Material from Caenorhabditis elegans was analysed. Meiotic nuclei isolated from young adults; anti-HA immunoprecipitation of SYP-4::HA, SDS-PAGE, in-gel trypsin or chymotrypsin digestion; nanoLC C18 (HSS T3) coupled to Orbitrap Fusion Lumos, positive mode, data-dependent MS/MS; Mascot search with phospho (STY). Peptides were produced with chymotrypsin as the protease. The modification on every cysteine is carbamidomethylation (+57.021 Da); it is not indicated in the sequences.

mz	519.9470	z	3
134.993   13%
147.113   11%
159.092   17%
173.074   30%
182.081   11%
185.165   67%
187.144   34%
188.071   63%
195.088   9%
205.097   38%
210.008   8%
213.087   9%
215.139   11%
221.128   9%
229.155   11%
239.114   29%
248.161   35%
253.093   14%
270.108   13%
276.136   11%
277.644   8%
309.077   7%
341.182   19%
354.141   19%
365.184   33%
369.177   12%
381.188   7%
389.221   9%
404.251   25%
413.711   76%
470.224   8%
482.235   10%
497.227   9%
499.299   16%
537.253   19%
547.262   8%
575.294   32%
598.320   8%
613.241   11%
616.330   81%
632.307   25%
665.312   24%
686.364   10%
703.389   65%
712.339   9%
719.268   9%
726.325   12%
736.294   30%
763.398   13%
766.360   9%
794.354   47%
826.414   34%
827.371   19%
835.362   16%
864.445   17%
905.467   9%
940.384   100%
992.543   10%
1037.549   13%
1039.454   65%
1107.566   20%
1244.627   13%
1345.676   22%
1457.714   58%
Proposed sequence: VITHDKTFPDGVTK (0.99)
Precursor error: -0.4 ppm | Matched intensity: 26% | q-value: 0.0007 | Protein match: Small ribosomal subunit protein eS6 (rps-6, Q9NEN6) | Neutral mass: 1556.819 Da | Specificity: one end was not made by the enzyme
Interpreted peaks:
y(6)	616.330
a(2)	185.165
y(2)	248.161
y(4)	404.251
y(12)	1345.676
y(10)	1107.566
int. THD	354.141
y(8)	864.445
int. PDG	270.108
y(11)	1244.627
y(7)	763.398
int. PDGV	369.177
y(1)	147.113
int. THDK	482.235
y(9)	992.543
b(7)-H2O²⁺	389.221
int. PDGVT	470.224
y(6)-H2O	598.320
int. HDK	381.188